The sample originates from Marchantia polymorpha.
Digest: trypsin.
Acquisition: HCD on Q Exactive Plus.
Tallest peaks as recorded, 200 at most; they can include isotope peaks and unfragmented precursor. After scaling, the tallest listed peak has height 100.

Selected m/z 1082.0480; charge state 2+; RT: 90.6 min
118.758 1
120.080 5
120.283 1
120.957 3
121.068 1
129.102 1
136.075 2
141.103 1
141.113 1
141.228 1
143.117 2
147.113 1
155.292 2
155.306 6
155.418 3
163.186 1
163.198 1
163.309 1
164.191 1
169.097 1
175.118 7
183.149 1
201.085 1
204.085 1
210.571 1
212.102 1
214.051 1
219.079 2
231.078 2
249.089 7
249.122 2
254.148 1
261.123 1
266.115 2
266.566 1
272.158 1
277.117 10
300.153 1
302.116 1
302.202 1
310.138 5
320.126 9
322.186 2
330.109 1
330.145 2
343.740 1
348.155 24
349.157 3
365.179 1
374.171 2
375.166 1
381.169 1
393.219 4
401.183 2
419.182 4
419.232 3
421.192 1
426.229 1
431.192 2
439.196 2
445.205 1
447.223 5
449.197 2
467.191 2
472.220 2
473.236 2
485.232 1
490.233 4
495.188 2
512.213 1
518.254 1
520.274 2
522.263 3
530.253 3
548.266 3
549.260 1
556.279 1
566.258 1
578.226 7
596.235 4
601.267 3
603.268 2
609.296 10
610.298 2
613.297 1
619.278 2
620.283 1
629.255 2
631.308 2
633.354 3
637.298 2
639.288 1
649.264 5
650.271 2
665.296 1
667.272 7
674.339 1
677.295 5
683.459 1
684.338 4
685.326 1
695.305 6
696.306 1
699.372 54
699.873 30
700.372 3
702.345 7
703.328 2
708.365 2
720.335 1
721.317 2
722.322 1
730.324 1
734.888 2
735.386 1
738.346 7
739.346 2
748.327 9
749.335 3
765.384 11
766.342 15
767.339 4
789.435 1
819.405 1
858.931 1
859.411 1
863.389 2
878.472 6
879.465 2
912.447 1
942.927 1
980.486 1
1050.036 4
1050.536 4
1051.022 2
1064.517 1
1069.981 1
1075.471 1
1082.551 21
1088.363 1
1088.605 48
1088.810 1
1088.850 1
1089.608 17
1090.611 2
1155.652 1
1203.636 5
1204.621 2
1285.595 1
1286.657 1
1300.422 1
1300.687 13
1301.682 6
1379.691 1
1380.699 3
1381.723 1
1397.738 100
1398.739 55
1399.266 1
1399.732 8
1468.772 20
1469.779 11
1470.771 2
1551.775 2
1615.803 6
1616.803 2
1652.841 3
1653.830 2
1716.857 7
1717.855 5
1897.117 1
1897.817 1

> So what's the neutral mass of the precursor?
2162.081 Da; that is (m/z − 1.00728) times 2.

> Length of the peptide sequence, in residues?
20 residues in total.

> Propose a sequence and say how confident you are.
FEAVTM[Oxidation]APPDPILGVSEAFR
Est. probability: 0.99
Runners-up: none found

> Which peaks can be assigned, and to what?
* 120.080 = immonium F
* 141.103 = internal-AP-CO
* 169.097 = internal-AP
* 175.118 = y1
* 201.085 = internal-EA
* 219.079 = internal-M[Oxidation]A
* 231.078 = internal-TM[Oxidation]-H2O
* 249.089 = internal-TM[Oxidation]
* 249.122 = a2
* 254.148 = internal-AVT-H2O
* 272.158 = internal-AVT
* 277.117 = b2
* 300.153 = internal-EAV
* 302.116 = internal-TM[Oxidation]A-H2O
* 310.138 = internal-PPD
* 320.126 = internal-TM[Oxidation]A
* 322.186 = y2
* 330.145 = b3-H2O
* 348.155 = b3
* 349.157 = b3 M+1
* 393.219 = y3
* 447.223 = b4
* 520.274 = a5
* 522.263 = y4
* 530.253 = b5-H2O
* 548.266 = b5
* 609.296 = y5
* 610.298 = y5 M+1
* 631.308 = b6-CH4SO
* 633.354 = internal-PPDPIL
* 677.295 = b6-H2O
* 695.305 = b6
* 696.306 = b6 M+1
* 699.372 = y13(2+)
* 699.873 = y13(2+) M+1
* 700.372 = y13(2+) M+2
* 702.345 = b7-CH4SO
* 708.365 = y6
* 734.888 = y14(2+)
* 735.386 = y14(2+) M+1
* 738.346 = a7
* 739.346 = a7 M+1
* 748.327 = b7-H2O
* 749.335 = b7-H2O M+1
* 765.384 = y7
* 766.342 = b7
* 767.339 = b7 M+1
* 858.931 = y16(2+)
* 863.389 = b8
* 878.472 = y8
* 1050.036 = precursor-CH4SO(2+)
* 1050.536 = precursor-CH4SO(2+) M+1
* 1075.471 = b10
* 1088.605 = y10
* 1089.608 = y10 M+1
* 1090.611 = y10 M+2
* 1203.636 = y11
* 1300.687 = y12
* 1301.682 = y12 M+1
* 1397.738 = y13
* 1398.739 = y13 M+1
* 1399.732 = y13 M+2
* 1468.772 = y14
* 1469.779 = y14 M+1
* 1470.771 = y14 M+2
* 1615.803 = y15
* 1616.803 = y15 M+1
* 1716.857 = y16
* 1717.855 = y16 M+1

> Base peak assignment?
m/z 1397.738 represents y13, namely the last 13 residues (PPDPILGVSEAFR), charge 1+.